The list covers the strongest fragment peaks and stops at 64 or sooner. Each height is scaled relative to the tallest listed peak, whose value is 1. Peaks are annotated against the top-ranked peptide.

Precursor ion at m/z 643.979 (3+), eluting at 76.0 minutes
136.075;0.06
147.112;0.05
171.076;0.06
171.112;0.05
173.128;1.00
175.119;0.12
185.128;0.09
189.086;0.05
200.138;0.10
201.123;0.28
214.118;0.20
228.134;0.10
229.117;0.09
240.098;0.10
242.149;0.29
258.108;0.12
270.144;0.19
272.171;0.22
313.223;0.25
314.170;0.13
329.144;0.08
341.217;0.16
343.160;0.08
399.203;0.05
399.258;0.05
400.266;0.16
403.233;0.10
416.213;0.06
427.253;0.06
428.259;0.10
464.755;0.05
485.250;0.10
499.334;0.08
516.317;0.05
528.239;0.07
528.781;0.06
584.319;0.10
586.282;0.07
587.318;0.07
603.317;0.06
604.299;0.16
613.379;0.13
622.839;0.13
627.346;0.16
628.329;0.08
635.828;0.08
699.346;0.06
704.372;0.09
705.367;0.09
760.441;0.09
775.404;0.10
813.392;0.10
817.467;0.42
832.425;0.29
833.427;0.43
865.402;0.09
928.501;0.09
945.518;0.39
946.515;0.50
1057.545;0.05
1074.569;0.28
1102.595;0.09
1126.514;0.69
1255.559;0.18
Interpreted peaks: imm. Y = 136.075, a2+ = 173.128, y1+ = 175.119, b2+ = 201.123, b3-H2O+ = 270.144, internal-NDV = 329.144, internal-SAKE = 416.213, y3+ = 485.250, y4+ = 584.319, y5+ = 699.346, y6+ = 813.392, y15++ = 865.402, y9+ = 1126.514, y10+ = 1255.559
Possible peptides:
* SISTSAKEPSENDVFYR: 0.99
Elemental formula: C83H128N22O31
Monoisotopic mass: 1928.9116 Da
Matched intensity: 31%
Cleavages seen: 8 of 16
Source protein: DNA-directed RNA polymerase III subunit RPC1 (RPO31, P04051)
Position in protein: 1243-1259
Protein's organism: Saccharomyces cerevisiae
Order taken from the database: S1-I2, S3-K7, P9-E11, F15-Y16

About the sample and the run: The sample was prepared from Saccharomyces cerevisiae. For digestion, trypsin was used. The instrument was Q Exactive.